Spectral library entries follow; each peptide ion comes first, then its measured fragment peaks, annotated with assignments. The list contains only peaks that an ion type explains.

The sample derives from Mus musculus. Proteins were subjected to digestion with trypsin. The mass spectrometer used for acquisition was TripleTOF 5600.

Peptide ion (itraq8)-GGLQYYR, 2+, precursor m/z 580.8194
<peaks>
> 1160.633 : 100 p
> 660.394 : 15 b4
> 136.075 : 14 immonium Y
> 175.117 : 13 y1
> 419.250 : 8 b2
> 532.338 : 8 b3
> 321.157 : 7 y2-NH3
> 823.456 : 7 b5
> 362.234 : 4 b1
> 158.091 : 4 y1-NH3
> 504.347 : 4 a3
> 799.401 : 4 y6
> 484.215 : 3 y3-NH3
> 501.248 : 3 y3
> 629.301 : 3 y4
> 338.183 : 3 y2
</peaks>
ID confidence: confident